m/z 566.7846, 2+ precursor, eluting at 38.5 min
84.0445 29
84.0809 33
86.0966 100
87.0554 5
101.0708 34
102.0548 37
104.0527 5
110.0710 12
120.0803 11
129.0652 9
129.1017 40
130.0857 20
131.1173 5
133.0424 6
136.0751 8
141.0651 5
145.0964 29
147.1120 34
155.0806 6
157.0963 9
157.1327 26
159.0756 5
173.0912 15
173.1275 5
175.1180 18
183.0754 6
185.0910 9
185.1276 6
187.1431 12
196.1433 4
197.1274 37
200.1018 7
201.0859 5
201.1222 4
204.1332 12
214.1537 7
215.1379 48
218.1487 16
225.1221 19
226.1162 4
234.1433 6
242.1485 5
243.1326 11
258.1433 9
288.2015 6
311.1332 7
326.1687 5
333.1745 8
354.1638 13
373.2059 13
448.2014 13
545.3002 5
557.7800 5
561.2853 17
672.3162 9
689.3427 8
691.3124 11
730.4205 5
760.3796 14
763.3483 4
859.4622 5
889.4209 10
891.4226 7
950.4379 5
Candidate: QLSLC[Carbamidomethyl]GTPEK [0.90]
Chemical formula: C47H81N13O17S
Intensity explained: 45%
Protein: Ubiquitin carboxyl-terminal hydrolase 24 (usp24, A0A671UTA1)
Protein positions: 1285-1294
Measured neutral mass: 1131.555 Da
Assignments: imm L/I (86.10) | y1-H2O (129.10) | imm E (102.05) | a1 (101.07) | y1 (147.11) | imm K-NH3 (84.08) | imm E-H2O (84.04) | y1-NH3 (130.09) | b2-NH3 (225.12) | y3 (373.21) | y6 (691.31) | y2-H2O (258.14) | a2 (214.15) | y8 (891.42) | imm C(cam) (133.04) | b2 (242.15) | precursor-H2O²⁺ (557.78)

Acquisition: The sample was taken from Sparus aurata. Sample details: material: skin mucus; treatment: hypoxia. The proteins were cleaved with trypsin. Instrument: Q Exactive.